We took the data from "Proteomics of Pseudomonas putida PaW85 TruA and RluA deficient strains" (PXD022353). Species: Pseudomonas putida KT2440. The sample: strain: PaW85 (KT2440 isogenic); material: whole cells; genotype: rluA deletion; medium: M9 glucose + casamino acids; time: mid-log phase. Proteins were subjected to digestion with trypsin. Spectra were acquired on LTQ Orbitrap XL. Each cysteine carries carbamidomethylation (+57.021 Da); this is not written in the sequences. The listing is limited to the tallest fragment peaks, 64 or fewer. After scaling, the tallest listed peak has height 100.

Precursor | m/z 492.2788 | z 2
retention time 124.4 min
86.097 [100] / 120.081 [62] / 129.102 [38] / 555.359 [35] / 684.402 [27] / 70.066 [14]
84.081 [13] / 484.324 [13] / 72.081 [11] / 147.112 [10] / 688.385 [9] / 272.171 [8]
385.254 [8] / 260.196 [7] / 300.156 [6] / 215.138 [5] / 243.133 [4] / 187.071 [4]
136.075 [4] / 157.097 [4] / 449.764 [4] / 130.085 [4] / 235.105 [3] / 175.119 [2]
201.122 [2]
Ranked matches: {"ADIEAVLPR": "50%", "ADIEAVIPR": "50%"}
Fragment assignments (best match):
175.119  y1
272.171  y2
385.254  y3
484.324  y4
555.359  y5
684.402  y6
187.071  b2
300.156  b3
215.138  IE-CO internal
243.133  IE internal
70.066  imm P
72.081  imm V
86.097  imm L/I